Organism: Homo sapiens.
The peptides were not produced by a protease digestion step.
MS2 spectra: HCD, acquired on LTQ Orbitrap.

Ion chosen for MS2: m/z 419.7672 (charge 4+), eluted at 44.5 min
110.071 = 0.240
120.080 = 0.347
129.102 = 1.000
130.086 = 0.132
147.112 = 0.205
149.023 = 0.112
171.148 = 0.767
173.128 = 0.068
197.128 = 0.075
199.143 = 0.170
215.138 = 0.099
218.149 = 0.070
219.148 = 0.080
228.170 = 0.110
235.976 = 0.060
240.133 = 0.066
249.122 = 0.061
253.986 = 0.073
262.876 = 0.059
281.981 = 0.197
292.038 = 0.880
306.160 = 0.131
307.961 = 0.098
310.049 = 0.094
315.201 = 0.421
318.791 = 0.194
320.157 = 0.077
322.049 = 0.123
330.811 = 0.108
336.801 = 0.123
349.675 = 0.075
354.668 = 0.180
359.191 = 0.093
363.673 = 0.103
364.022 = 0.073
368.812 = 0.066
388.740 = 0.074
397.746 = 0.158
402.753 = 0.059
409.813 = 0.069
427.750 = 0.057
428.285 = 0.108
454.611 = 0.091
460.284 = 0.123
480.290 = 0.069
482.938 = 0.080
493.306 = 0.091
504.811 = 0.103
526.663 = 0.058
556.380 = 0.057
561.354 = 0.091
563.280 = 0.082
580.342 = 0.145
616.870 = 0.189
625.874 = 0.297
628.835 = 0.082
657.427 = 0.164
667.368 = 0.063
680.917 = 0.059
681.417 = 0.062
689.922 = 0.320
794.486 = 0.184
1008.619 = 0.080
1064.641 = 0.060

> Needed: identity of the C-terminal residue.
Residue: lysine (K).

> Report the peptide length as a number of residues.
Number of residues: 15.

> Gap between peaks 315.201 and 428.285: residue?
Measured gap 113.084 versus residue mass 113.084: a match to leucine or isoleucine (L/I).

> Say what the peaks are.
147.112 → y1
218.149 → y2
315.201 → y3
428.285 → y4
556.380 → y5
657.427 → y6
794.486 → y7
397.746 → y7^2
1008.619 → y9
504.811 → y9^2
561.354 → y10^2
625.874 → y11^2
689.922 → y12^2
460.284 → y12^3
493.306 → y13^3
199.143 → b2
129.102 → y1-H2O
130.086 → y1-NH3
388.740 → y7-H2O^2
616.870 → y11-H2O^2
680.917 → y12-H2O^2
171.148 → a2
197.128 → IT-H2O internal
215.138 → IT internal
228.170 → VK internal
480.290 → IHTK internal
110.071 → immonium H
681.417 → y12-H2O^2 M+1

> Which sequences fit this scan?
VVVKEITIHTKLPAK
Match probability: 0.99

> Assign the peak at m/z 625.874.
The peak at m/z 625.874 comes from y11^2, that is, the last 11 residues (EITIHTKLPAK), charge 2+.

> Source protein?
Podocalyxin (PODXL, O00592), residues 408 to 422.